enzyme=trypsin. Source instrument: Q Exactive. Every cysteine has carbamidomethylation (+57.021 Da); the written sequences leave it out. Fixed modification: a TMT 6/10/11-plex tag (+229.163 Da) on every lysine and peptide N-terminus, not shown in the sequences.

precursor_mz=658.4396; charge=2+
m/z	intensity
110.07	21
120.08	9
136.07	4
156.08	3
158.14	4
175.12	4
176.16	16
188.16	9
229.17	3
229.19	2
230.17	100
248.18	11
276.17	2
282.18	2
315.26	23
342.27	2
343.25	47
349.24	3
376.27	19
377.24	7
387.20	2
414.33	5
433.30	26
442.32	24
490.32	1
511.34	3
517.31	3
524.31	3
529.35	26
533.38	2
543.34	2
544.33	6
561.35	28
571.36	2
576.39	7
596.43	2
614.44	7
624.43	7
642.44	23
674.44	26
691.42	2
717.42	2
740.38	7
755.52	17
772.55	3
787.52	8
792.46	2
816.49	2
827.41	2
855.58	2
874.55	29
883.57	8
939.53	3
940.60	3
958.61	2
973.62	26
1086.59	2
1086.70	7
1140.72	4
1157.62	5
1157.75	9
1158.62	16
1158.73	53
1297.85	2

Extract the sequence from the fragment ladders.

The precursor is at m/z 658.4396, its charge is 2+, and its neutral mass is 1314.865 Da.

We read the y series from the C-terminus, starting from water plus a proton (19.018):
y1 376.27: +357.25 = K(+229.16)
y2 433.30: +57.03 = G
y3 561.35: +128.05 = Q
y4 674.44: +113.09 = L/I
y5 787.52: +113.08 = L/I
y6 874.55: +87.03 = S
y7 973.62: +99.07 = V
From the final y ion to the full peptide (MH+): 342.25 = L/I with the terminal +229.16

Reading from the N-terminal end, the b series starts at a proton (1.007):
b1 343.25: +342.24 = L/I with the terminal +229.16
b2 442.32: +99.07 = V
b3 529.35: +87.03 = S
b4 642.44: +113.09 = L/I
b5 755.52: +113.08 = L/I
b6 883.57: +128.05 = Q
b7 940.60: +57.03 = G
MH+ - H2O - last b ion: 357.26 = K(+229.16)

The peptide assignment is LVSIIQGK, for which the calculated mass is 1314.864 Da. Caveat: nothing in these steps tells L from I.

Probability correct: 0.99
Ion assignments:
m/z 230.17: cleaved tag
m/z 315.26: a1
m/z 343.25: b1
m/z 376.27: y1
m/z 414.33: a2
m/z 433.30: y2
m/z 442.32: b2
m/z 511.34: b3-H2O
m/z 529.35: b3
m/z 543.34: y3-H2O
m/z 544.33: y3-NH3
m/z 561.35: y3
m/z 614.44: a4
m/z 624.43: b4-H2O
m/z 642.44: b4
m/z 674.44: y4
m/z 755.52: b5
m/z 787.52: y5
m/z 855.58: a6
m/z 874.55: y6
m/z 883.57: b6
m/z 940.60: b7
m/z 973.62: y7